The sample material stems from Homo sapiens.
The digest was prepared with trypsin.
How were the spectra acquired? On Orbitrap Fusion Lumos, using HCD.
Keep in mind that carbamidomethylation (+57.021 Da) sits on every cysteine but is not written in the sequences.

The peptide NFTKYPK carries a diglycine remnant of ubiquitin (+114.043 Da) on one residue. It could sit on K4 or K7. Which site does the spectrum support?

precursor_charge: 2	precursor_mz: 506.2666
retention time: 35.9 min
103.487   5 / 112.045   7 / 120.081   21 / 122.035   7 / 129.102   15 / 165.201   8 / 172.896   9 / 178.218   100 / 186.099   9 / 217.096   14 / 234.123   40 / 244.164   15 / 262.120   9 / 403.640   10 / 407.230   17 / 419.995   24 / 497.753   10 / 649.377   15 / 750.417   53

K4 is the modified position, so the peptide reads NFTK(gg)YPK. y2 at 244.164 and y3 at 407.230: consistent with K4, not with K7.

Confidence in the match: very high, 99%
Fragment matches: 120.081 [imm. F] | 129.102 [y1-18] | 234.123 [a2] | 244.164 [y2] | 262.120 [b2] | 407.230 [y3] | 497.753 [precursor-17^2] | 750.417 [y5]